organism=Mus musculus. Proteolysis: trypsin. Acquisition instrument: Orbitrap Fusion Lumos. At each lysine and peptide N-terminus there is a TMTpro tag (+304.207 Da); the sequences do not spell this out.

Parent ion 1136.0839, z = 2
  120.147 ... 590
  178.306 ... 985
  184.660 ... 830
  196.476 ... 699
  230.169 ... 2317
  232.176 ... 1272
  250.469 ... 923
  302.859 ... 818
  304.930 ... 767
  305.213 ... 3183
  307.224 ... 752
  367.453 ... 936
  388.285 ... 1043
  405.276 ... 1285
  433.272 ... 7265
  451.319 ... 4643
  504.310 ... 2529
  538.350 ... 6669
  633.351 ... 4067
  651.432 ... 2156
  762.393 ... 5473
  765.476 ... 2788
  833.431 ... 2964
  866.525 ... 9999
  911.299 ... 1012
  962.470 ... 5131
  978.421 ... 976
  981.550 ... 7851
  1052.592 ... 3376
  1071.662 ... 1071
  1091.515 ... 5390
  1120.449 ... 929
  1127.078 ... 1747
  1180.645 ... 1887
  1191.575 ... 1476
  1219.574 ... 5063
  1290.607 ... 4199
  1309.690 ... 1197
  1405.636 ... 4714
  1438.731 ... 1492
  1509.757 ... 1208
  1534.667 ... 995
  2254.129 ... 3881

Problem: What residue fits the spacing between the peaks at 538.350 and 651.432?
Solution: The peaks are 113.082 apart, matching leucine or isoleucine (L/I) with residue mass 113.084.

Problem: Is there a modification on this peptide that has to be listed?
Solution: Yes. Present: deamidation on N10.

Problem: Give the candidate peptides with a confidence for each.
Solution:
1. QAEEAEEQAN(+0.98)TNLSK: very strong, 99%

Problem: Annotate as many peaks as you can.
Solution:
- 305.213: tag ion
- 405.276: a1
- 433.272: b1
- 451.319: y1
- 504.310: b2
- 538.350: y2
- 633.351: b3
- 651.432: y3
- 762.393: b4
- 765.476: y4
- 833.431: b5
- 866.525: y5
- 962.470: b6
- 981.550: y6
- 1052.592: y7
- 1091.515: b7
- 1127.078: p-H2O^2
- 1180.645: y8
- 1191.575: a8
- 1219.574: b8
- 1290.607: b9
- 1309.690: y9
- 1405.636: b10
- 1438.731: y10
- 1509.757: y11

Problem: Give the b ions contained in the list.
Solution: b1, b2, b3, b4, b5, b6, b7, b8, b9 and b10.

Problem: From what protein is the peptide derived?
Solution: Myosin-6 (Myh6, Q02566), residues 1883 to 1897 (other genes whose proteins hold it: 1).

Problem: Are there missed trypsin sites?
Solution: No missed cleavages.